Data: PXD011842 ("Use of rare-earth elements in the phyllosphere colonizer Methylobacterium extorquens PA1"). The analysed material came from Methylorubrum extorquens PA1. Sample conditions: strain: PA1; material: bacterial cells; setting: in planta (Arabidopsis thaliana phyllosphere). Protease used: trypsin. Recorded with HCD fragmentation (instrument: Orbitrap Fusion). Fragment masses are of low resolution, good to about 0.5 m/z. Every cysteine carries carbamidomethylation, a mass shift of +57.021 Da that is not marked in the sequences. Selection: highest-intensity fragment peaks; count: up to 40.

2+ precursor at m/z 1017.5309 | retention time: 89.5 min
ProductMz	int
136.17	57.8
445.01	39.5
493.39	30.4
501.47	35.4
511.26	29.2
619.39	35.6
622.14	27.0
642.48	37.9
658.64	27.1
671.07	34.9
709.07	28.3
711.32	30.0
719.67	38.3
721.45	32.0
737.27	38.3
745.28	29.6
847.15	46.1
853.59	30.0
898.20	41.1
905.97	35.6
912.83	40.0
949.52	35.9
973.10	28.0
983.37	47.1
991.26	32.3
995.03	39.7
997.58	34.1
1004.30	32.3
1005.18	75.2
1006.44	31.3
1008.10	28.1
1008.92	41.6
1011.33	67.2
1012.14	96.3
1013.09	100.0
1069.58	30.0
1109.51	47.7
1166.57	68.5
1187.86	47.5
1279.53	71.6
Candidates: {"LGLSSALIIGGSEVDENFGR": "90%"}
Modifications: none
Calculated mass: 2033.0429 Da
Error: +2.1 ppm
Matched intensity: 25%
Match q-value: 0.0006
From protein: Large ribosomal subunit protein uL4 (rplD, A9W4Q2)
Residues: 145-164
Observed mass: 2033.047 Da
Order not shown by the fragments: L1-L7, G11-S12, E13-V14, N17-R20
Peak annotations: 493.39 [y4], 622.14 [y5], 737.27 [y6], 1109.51 [y10], 1166.57 [y11], 1279.53 [y12], 642.48 [b7], 1069.58 [b12], 511.26 [b6-H2O], 1008.92 [prec-H2O^2+]